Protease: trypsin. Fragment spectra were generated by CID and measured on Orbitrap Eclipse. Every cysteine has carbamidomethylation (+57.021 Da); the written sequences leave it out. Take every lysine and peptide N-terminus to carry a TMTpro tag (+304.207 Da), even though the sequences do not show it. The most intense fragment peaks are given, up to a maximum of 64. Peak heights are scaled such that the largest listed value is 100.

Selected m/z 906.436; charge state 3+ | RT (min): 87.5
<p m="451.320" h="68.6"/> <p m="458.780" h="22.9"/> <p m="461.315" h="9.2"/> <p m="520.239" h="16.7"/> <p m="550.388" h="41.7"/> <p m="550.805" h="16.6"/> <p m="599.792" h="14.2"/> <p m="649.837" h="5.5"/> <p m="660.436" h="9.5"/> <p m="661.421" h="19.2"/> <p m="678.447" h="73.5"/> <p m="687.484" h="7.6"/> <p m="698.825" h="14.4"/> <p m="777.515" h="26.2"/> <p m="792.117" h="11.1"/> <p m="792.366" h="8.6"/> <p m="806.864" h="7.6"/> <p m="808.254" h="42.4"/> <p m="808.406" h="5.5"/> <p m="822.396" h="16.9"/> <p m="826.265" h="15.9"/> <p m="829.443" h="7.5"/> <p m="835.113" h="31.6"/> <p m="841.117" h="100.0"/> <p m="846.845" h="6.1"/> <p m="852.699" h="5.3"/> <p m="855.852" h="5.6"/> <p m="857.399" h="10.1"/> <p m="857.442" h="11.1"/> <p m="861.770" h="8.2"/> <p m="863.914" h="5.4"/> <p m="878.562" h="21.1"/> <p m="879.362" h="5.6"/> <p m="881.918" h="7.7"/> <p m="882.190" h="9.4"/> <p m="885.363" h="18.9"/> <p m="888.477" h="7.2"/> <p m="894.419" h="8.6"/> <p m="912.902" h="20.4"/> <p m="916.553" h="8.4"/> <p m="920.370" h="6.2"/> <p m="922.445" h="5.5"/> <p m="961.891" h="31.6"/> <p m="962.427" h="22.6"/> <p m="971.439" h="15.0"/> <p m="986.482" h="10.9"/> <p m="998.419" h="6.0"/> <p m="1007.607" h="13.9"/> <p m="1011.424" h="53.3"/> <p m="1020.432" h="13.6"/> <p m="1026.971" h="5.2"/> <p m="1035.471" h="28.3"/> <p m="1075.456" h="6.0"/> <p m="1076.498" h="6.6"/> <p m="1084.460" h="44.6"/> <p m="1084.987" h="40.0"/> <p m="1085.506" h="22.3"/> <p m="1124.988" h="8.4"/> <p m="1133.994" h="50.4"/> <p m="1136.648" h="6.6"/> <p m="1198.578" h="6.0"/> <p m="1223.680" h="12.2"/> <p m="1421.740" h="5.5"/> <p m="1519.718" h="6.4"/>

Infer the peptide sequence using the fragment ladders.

Precursor m/z 906.436 at 3+ works out to 2716.286 Da neutral mass.

y series, reading in from the C-terminus, initial value water plus a proton (19.018):
y1 451.320: +432.302 = K(+304.21)
y2 550.388: +99.068 = V
y3 678.447: +128.059 = Q
y4 777.515: +99.068 = V
y5 878.562: +101.047 = T
y6 1007.607: +129.045 = E
y7 1136.648: +129.041 = E
y8 1223.680: +87.032 = S
y 1519.718: +296.038 = residues not identified by this step
The last y ion falls 1197.58 short of MH+, which corresponds to residues not identified by this step

b series (read from the N-terminus; start 1.007, a proton):
b1 461.315: +460.308 = R with the terminal +304.21
b3 687.484: +226.169 = possibly L/I + L/I
b5 916.553: +229.069 = a gap that may be D + N (this step gives no order)
b 1198.578: +282.025 = residues not identified by this step

Combined: R[226.169 Da][229.069 Da][282.025 Da][296.038 Da]SEETVQVK. These steps give only the mass of each gap.

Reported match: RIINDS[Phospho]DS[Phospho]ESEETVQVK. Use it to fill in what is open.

The gap of 226.169 is II, calculated 226.168.
The gap of 229.069 is ND, calculated 229.070.
The gap of 282.025 is S[Phospho]D, calculated 282.025.
The gap of 296.038 is S[Phospho]E, calculated 296.041.
The whole peptide comes to 2716.285 Da, against 2716.286 measured.

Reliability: very high, 98%
Fragment matches:
- y1, 451.320
- b5^2, 458.780
- b1, 461.315
- y2, 550.388
- b7-H3PO4^2, 550.805
- b7^2, 599.792
- y3-H2O, 660.436
- y3-NH3, 661.421
- y3, 678.447
- b3, 687.484
- b9-H3PO4^2, 698.825
- y4, 777.515
- b11-H3PO4^2, 806.864
- b11-H2O^2, 846.845
- b11^2, 855.852
- y5, 878.562
- b5, 916.553
- b12^2, 920.370
- b13-H2O^2, 961.891
- b14-H3PO4^2, 971.439
- y6, 1007.607
- b14-H2O^2, 1011.424
- b14^2, 1020.432
- b15-H3PO4^2, 1035.471
- b15-H2O^2, 1075.456
- b15^2, 1084.460
- b16-H2O^2, 1124.988
- b16^2, 1133.994
- y7, 1136.648
- b7, 1198.578
- y8, 1223.680
- y10-H3PO4, 1421.740
- y10, 1519.718